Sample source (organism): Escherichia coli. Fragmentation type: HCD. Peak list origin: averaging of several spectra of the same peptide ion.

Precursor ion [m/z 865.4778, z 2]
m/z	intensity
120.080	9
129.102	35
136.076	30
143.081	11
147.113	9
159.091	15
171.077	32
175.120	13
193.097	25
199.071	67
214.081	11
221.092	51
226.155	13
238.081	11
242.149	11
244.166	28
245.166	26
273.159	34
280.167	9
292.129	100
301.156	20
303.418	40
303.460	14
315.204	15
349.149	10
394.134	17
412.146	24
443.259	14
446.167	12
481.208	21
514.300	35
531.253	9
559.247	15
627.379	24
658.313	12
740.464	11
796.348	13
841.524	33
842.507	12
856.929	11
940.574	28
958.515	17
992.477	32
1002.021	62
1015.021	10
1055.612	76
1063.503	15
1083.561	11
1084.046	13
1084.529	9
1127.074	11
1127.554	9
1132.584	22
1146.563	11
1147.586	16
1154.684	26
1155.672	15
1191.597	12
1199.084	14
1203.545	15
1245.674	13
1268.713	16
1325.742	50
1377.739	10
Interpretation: GYALGNVDVTIIAQAPK
Certainty: 99%
PTMs: none; Molecular formula: C78H128N20O24; Calculated mass: 1728.9410 Da; Explained intensity: 48%
Matched peaks:
120.080	9	?
129.102	35	y1-H2O
136.076	30	Imm-Y
143.081	11	?
147.113	9	y1
159.091	15	?
171.077	32	?
175.120	13	?
193.097	25	a2
199.071	67	?
214.081	11	?
221.092	51	b2
226.155	13	y2-H2O
238.081	11	?
242.149	11	internal-ALG
244.166	28	y2
245.166	26	?
273.159	34	?
280.167	9	?
292.129	100	b3
301.156	20	?
303.418	40	?
303.460	14	?
315.204	15	y3
349.149	10	?
394.134	17	?
412.146	24	?
443.259	14	y4
446.167	12	?
481.208	21	?
514.300	35	y5
531.253	9	?
559.247	15	b6-NH3
627.379	24	y6
658.313	12	b7-NH3
740.464	11	y7
796.348	13	?
841.524	33	y8
842.507	12	?
856.929	11	?
940.574	28	y9
958.515	17	?
992.477	32	?
1002.021	62	?
1015.021	10	?
1055.612	76	y10
1063.503	15	?
1083.561	11	?
1084.046	13	?
1084.529	9	?
1127.074	11	?
1127.554	9	?
1132.584	22	?
1146.563	11	?
1147.586	16	?
1154.684	26	y11
1155.672	15	y11+i
1191.597	12	?
1199.084	14	?
1203.545	15	?
1245.674	13	?
1268.713	16	y12
1325.742	50	y13
1377.739	10	?